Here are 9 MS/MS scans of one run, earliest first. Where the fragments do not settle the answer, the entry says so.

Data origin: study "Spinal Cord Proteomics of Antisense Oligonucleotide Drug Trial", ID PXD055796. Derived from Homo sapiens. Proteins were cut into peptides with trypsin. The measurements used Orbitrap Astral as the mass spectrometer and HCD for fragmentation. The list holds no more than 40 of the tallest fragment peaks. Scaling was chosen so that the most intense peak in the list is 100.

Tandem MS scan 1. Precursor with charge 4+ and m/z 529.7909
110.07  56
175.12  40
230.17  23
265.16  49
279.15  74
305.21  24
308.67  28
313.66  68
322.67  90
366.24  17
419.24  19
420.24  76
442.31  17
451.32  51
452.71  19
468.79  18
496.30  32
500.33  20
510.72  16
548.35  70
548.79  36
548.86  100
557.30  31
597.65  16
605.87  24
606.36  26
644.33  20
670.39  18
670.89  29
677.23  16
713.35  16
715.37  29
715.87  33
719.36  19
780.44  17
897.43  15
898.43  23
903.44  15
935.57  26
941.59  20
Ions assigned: 451.32: y1+; 442.31: y2++; 548.35: y4++; 605.87: y5++; 670.39: y6++; 420.24: b1+; 557.30: b2+; 279.15: b2++; 644.33: b3+; 322.67: b3++; 452.71: b5++; 313.66: b3-H2O++; 110.07: imm. H; 305.21: tag ion; 548.86: y4++ 13C; 606.36: y5++ 13C; 670.89: y6++ 13C
Sequence: [+304.2071]-DHSMEDPDK[+304.2071]K[+304.2071] picked at isotope +2 [99%]
Chemical formula: C72[13C]21H151N17[15N]6O29S | Theoretical neutral mass: 2113.1295 Da | Intensity explained: 59% | Protein: (E3-independent) E2 ubiquitin-conjugating enzyme (UBE2O, Q9C0C9) | Residues: 409-418 | Species: Homo sapiens | Order not shown by the fragments: P7-D8

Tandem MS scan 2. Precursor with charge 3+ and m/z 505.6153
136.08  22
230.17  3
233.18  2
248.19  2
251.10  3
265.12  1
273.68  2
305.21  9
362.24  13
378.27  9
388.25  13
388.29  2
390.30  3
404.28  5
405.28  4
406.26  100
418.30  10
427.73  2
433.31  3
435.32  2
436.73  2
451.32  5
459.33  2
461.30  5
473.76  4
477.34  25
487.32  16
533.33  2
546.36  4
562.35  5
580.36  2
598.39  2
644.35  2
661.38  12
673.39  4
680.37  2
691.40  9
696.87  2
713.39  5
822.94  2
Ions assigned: 451.32: y1+; 580.36: y2+; 691.40: y3+; 427.73: y4++; 418.30: b1+; 546.36: b2+; 661.38: b3+; 562.35: y2-H2O+; 673.39: y3-H2O+; 644.35: b3-NH3+; 390.30: a1+; 136.08: imm. Y; 305.21: tag ion
Sequence: [+304.2071]-LQDYE[-18.0106]EK[+304.2071] [75%]; [+304.2071]-LQDYEE[-18.0106]K[+304.2071] [10%]
Protein: Ezrin (EZR, P15311) | Residues: 351-357 | Species: Homo sapiens

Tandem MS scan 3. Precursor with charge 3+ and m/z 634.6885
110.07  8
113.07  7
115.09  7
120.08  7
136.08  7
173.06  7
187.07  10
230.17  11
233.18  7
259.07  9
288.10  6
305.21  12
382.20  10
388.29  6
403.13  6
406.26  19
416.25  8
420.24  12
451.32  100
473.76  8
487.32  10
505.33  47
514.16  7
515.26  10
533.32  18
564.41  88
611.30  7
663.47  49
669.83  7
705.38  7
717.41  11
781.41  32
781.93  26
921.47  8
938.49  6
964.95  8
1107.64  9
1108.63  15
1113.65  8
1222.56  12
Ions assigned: 451.32: y1+; 564.41: y2+; 663.47: y3+; 406.26: b1+; 505.33: b2+; 781.41: b4+; 938.49: b5+; 669.83: b9++; 487.32: b2-H2O+; 717.41: b4-CH4SO+; 921.47: b5-NH3+; 1222.56: b8-NH3+; 173.06: internal-DG; 187.07: internal-GE; 305.21: tag ion
Sequence: [+304.2071]-TVEM[+15.9949]R[+0.9840]DGEVIK[+304.2071] [90%]
Chemical formula: C69[13C]14H142N16[15N]4O27S | Theoretical neutral mass: 1901.0425 Da | Intensity explained: 64% | Protein: Glial fibrillary acidic protein (GFAP, P14136) | Residues: 412-422 | Species: Homo sapiens | Order not shown by the fragments: E3-M4, D6-E8

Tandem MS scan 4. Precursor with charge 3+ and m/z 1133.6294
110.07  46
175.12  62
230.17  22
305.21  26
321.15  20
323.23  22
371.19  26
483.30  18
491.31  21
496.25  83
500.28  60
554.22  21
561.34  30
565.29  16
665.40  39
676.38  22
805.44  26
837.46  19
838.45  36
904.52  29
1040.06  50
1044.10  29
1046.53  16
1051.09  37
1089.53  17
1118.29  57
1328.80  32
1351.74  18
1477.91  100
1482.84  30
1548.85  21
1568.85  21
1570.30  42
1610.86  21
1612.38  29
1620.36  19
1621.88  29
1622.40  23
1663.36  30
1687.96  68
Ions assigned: 175.12: y1+; 500.28: y4+; 1328.80: y9+; 837.46: y12++; 1610.86: b9+; 1351.74: b7-NH3+; 676.38: b7-NH3++; 305.21: tag ion
Sequence: [+304.2071]-K[+304.2071]QDTGETIELTEDGK[+304.2071]PLEVPER picked at isotope +2 [60%]

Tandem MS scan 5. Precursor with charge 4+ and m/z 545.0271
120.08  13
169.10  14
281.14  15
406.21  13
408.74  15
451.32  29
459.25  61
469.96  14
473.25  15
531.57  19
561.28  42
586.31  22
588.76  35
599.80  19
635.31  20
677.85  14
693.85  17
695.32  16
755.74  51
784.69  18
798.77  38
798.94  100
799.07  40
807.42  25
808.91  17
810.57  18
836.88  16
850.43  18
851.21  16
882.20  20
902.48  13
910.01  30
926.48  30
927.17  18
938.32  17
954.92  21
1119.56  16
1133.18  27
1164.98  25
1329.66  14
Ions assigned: no ion series assigned
Sequence: not identified

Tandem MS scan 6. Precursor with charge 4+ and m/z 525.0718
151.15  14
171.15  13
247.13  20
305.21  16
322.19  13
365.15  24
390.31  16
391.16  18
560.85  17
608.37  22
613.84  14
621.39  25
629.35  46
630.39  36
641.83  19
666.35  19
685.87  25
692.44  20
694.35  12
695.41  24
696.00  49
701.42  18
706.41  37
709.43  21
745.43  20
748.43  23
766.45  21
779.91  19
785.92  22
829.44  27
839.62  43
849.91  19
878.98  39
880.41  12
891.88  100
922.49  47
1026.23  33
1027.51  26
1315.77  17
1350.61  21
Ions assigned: 629.35: y5+; 630.39: y8++; 709.43: y10++; 608.37: b3+; 766.45: b5+; 748.43: b5-H2O+; 305.21: tag ion
Sequence: [+304.2071]-VFGASAK[+304.2071]VVHFLGR picked at isotope +1 [50%]

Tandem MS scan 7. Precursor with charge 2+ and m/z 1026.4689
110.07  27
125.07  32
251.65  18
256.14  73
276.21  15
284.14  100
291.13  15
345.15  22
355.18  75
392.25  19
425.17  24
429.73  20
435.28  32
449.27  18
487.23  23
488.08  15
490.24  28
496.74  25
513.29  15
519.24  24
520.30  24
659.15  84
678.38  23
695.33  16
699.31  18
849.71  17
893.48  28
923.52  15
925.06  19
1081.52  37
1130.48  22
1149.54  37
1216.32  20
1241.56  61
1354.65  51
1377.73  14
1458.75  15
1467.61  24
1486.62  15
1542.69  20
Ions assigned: 345.15: y2+; 699.31: y5+; 1130.48: y9+; 392.25: b1+; 449.27: b2+; 520.30: b3+; 678.38: b5+
Sequence: [+304.2071]-SGAGTEDSAC[+57.0215]IPWAYY [65%]

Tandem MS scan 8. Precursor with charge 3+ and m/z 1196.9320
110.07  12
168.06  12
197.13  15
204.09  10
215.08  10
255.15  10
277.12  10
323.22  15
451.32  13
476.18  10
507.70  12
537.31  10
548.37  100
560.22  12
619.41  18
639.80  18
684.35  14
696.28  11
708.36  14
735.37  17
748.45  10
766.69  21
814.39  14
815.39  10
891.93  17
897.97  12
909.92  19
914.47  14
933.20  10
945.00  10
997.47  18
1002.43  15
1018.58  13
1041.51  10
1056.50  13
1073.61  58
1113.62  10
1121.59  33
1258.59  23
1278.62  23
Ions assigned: 451.32: y1+; 548.37: y2+; 619.41: y3+; 748.45: y4+; 1073.61: y7+; 537.31: y7++; 684.35: b3+; 815.39: b4+; 914.47: b5+; 1278.62: b9+
Sequence: [+304.2071]-TDYMVGSYGPRAEEYEFLTPVEEAPK[+304.2071] picked at isotope +2 [90%]
Chemical formula: C150[13C]14H246N32[15N]4O51S | Theoretical neutral mass: 3585.7834 Da | Intensity explained: 39% | Protein: Rho GDP-dissociation inhibitor 1 (ARHGDIA, P52565) | Residues: 142-167 | Species: Homo sapiens | Order not shown by the fragments: T1-Y3, G6-G9, P10-T19, P20-E22

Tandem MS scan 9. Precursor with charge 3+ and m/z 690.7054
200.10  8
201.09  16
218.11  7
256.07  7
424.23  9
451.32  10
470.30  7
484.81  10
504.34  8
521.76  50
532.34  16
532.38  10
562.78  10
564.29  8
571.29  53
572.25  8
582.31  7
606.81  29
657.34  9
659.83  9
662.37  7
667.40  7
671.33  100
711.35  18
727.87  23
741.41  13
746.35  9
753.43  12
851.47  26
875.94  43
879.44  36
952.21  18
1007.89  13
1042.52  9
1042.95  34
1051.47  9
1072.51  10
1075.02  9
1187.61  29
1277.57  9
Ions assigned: 218.11: y2+; 532.34: b2+; 1042.52: b6+; 521.76: b6++; 571.29: b7++; 606.81: b8++; 671.33: b9++; 727.87: b10++; 200.10: y2-H2O+; 201.09: y2-NH3+; 562.78: b7-NH3++; 504.34: a2+
Sequence: [+304.2071]-QVHDEEVAELLATLQA [90%]
Chemical formula: C84[13C]7H149N21[15N]2O31 | Theoretical neutral mass: 2069.0965 Da | Intensity explained: 45% | Protein: Alpha-internexin (INA, Q16352) | Residues: 229-244 | Species: Homo sapiens | Order not shown by the fragments: Q1-V2, H3-E6, L11-L14, Q15-A16